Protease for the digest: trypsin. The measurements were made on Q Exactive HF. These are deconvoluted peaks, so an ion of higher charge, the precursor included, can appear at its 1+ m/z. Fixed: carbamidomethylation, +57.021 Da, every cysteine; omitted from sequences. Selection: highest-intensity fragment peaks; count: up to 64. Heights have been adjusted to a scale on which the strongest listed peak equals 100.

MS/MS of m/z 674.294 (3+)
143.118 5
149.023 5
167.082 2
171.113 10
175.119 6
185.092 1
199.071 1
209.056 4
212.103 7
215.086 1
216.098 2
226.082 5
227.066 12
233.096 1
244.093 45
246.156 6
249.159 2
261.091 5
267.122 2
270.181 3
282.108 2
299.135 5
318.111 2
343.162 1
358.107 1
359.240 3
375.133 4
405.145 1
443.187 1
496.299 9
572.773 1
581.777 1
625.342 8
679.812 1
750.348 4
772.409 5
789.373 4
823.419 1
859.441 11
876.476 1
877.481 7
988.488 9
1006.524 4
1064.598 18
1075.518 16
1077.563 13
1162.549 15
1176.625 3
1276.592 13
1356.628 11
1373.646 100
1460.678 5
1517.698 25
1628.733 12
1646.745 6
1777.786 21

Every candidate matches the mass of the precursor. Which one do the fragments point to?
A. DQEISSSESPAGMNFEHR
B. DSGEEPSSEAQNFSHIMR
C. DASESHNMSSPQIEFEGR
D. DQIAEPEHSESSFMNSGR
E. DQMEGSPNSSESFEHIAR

Best fit: E

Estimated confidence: secure, 99%
Annotation: int. SP-H2O (167.082), y1 (175.119), int. SP (185.092), int. PN (212.103), a2 (216.098), b2-H2O (226.082), b2-NH3 (227.066), int. ME-CO (233.096), b2 (244.093), y2 (246.156), int. ME (261.091), int. SPN (299.135), int. MEG (318.111), b3-NH3 (358.107), y3 (359.240), b3 (375.133), int. MEGS (405.145), y4 (496.299), y10-H2O++ (572.773), y10++ (581.777), y5 (625.342), y14-H2O++ (750.348), y6 (772.409), y7 (859.441), y8 (988.488), y9 (1075.518), y10 (1162.549), y11 (1276.592), y12-NH3 (1356.628), y12 (1373.646), y13 (1460.678), y14 (1517.698), y15-H2O (1628.733), y15 (1646.745), y16 (1777.786)